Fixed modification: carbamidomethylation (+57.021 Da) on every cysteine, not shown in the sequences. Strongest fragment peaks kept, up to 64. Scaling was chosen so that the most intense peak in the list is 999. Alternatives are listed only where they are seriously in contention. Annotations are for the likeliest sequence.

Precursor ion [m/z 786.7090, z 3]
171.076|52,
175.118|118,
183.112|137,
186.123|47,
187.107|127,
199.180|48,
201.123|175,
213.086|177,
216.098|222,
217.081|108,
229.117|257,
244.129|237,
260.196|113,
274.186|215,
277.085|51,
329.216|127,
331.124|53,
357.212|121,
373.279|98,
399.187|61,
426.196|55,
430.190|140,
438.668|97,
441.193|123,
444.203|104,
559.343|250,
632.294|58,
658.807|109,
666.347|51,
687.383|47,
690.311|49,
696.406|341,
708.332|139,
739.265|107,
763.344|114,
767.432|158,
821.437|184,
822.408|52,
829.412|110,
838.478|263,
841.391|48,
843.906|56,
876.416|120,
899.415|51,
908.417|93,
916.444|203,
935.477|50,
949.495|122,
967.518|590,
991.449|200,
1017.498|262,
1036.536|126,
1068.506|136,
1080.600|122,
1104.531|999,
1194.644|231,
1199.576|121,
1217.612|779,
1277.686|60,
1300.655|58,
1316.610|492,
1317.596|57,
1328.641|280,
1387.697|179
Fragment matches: a2 = 201.123, b2 = 229.117, y2 = 260.196, int. DTN = 331.124, y3 = 373.279, b4-H2O = 426.196, int. DTNV = 430.190, b4 = 444.203, y5 = 559.343, y6 = 696.406, y7 = 767.432, y8-NH3 = 821.437, y8 = 838.478, y15 2+ = 843.906, y16-H2O 2+ = 899.415, y16 2+ = 908.417, y9-H2O = 949.495, y9 = 967.518, y10 = 1080.600, y11 = 1194.644, y12-CH4SO = 1277.686
Peptide call: IDTNVEDTEM[+15.9949]NIEAAHGEILK (high, 99%)
Precursor error: -0.2 ppm | Observed mass: 2357.105 Da | Order taken from the database: I1-D2, T3-N4, D7-M10, G17-E18, L20-K21
Probable co-eluting peptide: SVGILSTSYTNLYR, charge 2, m/z 787.41; its peaks: y1 = 175.118, b2 = 187.107, b3 = 244.129, b4 = 357.212, y6 = 829.412, y7 = 916.444, y8 = 1017.498, y9 = 1104.531, y10 = 1217.612

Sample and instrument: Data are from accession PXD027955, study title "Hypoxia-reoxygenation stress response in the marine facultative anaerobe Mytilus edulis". Sample from Mytilus edulis. Recorded for this sample: material: digestive gland mitochondria; extract: phosphoprotein enrichment; treatment: normoxic control. Enzyme: trypsin. For these measurements the instrument was Q Exactive.